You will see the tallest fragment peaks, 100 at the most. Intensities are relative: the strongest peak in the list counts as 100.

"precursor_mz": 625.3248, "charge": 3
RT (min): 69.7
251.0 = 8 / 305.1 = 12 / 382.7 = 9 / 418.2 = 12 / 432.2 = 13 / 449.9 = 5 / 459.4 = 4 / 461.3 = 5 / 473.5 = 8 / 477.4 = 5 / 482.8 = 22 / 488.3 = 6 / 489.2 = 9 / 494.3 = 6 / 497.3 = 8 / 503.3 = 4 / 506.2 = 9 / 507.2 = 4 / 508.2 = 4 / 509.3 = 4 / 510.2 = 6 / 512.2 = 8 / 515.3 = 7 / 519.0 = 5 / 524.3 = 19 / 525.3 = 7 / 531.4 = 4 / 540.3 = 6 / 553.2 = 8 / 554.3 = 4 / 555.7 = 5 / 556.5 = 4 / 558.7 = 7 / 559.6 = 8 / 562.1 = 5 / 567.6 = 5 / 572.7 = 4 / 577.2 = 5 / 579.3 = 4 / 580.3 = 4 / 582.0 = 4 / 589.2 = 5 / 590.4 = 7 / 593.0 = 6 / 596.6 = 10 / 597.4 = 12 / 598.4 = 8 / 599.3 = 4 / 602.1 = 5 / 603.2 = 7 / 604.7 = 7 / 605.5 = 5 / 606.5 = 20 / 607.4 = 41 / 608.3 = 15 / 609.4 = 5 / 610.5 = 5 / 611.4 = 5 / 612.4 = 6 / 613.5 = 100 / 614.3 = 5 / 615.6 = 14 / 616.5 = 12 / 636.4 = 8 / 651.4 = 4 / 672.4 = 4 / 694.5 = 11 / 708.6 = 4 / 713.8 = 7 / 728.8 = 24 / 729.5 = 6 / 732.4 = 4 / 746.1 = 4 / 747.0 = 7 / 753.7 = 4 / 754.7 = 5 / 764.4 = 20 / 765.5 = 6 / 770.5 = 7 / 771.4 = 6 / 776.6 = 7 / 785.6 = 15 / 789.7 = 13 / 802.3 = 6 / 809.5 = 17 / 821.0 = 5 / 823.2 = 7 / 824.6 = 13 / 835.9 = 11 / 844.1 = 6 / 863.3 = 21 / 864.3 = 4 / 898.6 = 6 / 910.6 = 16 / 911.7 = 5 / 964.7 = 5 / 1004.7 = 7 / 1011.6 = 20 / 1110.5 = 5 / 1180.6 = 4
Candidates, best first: {"(+26.02)-LADYFQVTTDYLLTGK": "75%", "something else": "25%"}
Neutral mass: 1872.953 Da
Fragment matches: 728.8 (b12²⁺) | 482.8 (b8²⁺) | 863.3 (b7) | 1011.6 (y9) | 764.4 (b6) | 524.3 (b9-H2O²⁺) | 809.5 (y7) | 910.6 (y8) | 785.6 (b13²⁺) | 432.2 (b7²⁺) | 305.1 (y3) | 418.2 (y4) | 694.5 (y6) | 835.9 (b14²⁺) | 506.2 (y9²⁺) | 382.7 (b6²⁺) | 489.2 (b4) | 636.4 (b5) | 765.5 (b6 isotope) | 1110.5 (y10) | 911.7 (y8 isotope) | 531.4 (y5) | 864.3 (b7 isotope) | 1180.6 (b10)

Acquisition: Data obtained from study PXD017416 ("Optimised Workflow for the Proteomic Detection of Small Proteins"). Origin (species): Bacillus subtilis subsp. subtilis str. 168. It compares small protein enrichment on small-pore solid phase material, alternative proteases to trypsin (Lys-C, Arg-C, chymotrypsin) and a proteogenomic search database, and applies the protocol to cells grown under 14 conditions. Sample details: strain: 168 trp+; material: cells (intracellular proteins); extract: Lys-C digest; method: LTQ Orbitrap Elite, CID. Protease: trypsin. Acquired with CID fragmentation. Fragment masses are of low resolution, good to about 0.5 m/z.